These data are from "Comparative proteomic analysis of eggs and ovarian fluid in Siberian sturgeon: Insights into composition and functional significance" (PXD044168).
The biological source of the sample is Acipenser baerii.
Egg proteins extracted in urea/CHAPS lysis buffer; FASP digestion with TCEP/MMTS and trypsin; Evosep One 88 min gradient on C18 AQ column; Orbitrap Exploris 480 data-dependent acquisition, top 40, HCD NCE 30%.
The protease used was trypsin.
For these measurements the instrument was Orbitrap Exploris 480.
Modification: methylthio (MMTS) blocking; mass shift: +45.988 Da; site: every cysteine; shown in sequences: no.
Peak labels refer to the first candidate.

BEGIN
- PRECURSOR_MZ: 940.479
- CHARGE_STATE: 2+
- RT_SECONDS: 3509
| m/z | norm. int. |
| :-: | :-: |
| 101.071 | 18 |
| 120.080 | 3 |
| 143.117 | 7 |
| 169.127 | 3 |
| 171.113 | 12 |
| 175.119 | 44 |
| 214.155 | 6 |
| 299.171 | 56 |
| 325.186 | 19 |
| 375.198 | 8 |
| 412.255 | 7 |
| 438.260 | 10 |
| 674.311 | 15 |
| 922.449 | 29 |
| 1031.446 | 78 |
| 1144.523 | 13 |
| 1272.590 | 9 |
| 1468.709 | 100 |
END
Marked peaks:
y1 +R	175.119
y3 +AE	375.198
y6 +PSD	674.311
y9 +PME	1031.446
y10 +I	1144.523
y11 +Q	1272.590
y13 +PV	1468.709
b2 +AV	171.113
b3 +Q	299.171
b4 +I	412.255
a2	143.117
internal-PVQ	325.186
immonium Q	101.071
Candidate: AVQIPVQIPMEPSDAER (confidence 99%)
PTMs: none
Formula: C81H134N22O27S
Share of listed intensity explained: 88%
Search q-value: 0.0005
Observed mass: 1878.943 Da
Specificity: one end was not made by the enzyme
Order taken from the database: A1-V2, P5-V6, P9-E11, P12-D14, A15-E16